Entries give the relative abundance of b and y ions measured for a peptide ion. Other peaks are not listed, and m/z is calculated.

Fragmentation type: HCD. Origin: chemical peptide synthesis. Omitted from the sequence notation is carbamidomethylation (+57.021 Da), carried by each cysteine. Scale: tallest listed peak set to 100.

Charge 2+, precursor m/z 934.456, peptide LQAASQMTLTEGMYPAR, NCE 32
- 175.12 19 = y1
- 242.15 88 = b2
- 313.19 67 = b3
- 343.21 45 = y3
- 384.22 9 = b4
- 506.27 18 = y4
- 637.31 7 = y5
- 694.33 52 = y6
- 823.38 31 = y7
- 831.40 5 = b8
- 924.42 71 = y8
- 1037.51 54 = y9
- 1138.56 100 = y10
- 1269.60 84 = y11
- 1397.66 38 = y12
- 1484.69 88 = y13
- 1555.72 42 = y14
- 1626.76 72 = y15

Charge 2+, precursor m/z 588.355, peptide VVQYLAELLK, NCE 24
- 147.11 7 = y1
- 199.14 45 = b2
- 260.20 4 = y2
- 327.20 32 = b3
- 343.73 3 = y6 2+
- 373.28 6 = y3
- 489.29 40 = y8 2+
- 490.27 8 = b4
- 502.32 12 = y4
- 538.82 10 = y9 2+
- 573.36 27 = y5
- 603.35 5 = b5
- 674.39 2 = b6
- 686.44 27 = y6
- 803.43 2 = b7
- 849.51 75 = y7
- 916.51 3 = b8
- 977.57 100 = y8
- 1029.60 1 = b9
- 1076.64 7 = y9

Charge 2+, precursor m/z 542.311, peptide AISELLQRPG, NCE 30
- 173.09 33 = y2
- 185.13 32 = b2
- 272.16 8 = b3
- 329.19 18 = y3
- 342.21 4 = y6 2+
- 401.20 12 = b4
- 450.25 2 = y8 2+
- 457.25 35 = y4
- 514.29 9 = b5
- 570.34 45 = y5
- 627.37 2 = b6
- 683.42 37 = y6
- 812.46 16 = y7
- 899.49 100 = y8
- 911.53 9 = b8

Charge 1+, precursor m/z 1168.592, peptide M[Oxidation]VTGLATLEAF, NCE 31
- 247.11 55 = b2
- 348.16 68 = b3
- 405.18 71 = b4
- 518.26 100 = b5
- 589.30 68 = b6
- 690.35 54 = b7
- 932.48 27 = b9

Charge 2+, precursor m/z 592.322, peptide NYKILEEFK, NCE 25
- 147.11 19 = y1
- 278.11 40 = b2
- 294.18 74 = y2
- 406.21 12 = b3
- 423.22 17 = y3
- 445.73 1 = b7 2+
- 453.77 42 = y7 2+
- 519.29 32 = b4
- 535.30 43 = y8 2+
- 552.27 20 = y4
- 632.38 10 = b5
- 665.35 56 = y5
- 761.42 14 = b6
- 778.43 100 = y6
- 890.46 34 = b7
- 906.53 84 = y7
- 1037.53 10 = b8
- 1069.59 4 = y8

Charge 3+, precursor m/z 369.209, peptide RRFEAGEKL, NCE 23
- 132.10 19 = y1
- 260.20 3 = y2
- 295.16 4 = b4 2+
- 359.19 13 = b6 2+
- 423.71 65 = b7 2+
- 446.26 1 = y4
- 487.76 100 = b8 2+
- 517.30 2 = y5

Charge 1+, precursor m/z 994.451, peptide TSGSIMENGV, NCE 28
- 289.15 50 = y3
- 333.14 59 = b4
- 446.22 59 = b5
- 549.23 100 = y5
- 577.27 43 = b6
- 706.31 43 = b7
- 806.37 11 = y8
- 820.35 28 = b8
- 877.37 31 = b9

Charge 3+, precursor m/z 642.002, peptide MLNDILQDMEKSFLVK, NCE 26
- 147.11 5 = y1
- 245.13 19 = b2
- 246.18 3 = y2
- 359.17 3 = b3
- 474.20 4 = b4
- 548.79 2 = y9 2+
- 587.29 2 = b5
- 593.37 2 = y5
- 612.82 6 = y10 2+
- 669.36 23 = y11 2+
- 721.46 2 = y6
- 725.90 13 = y12 2+
- 783.42 20 = y13 2+
- 840.44 100 = y14 2+
- 850.50 1 = y7
- 896.98 29 = y15 2+
- 981.54 2 = y8
- 1096.57 3 = y9
- 1224.63 3 = y10
- 1337.71 2 = y11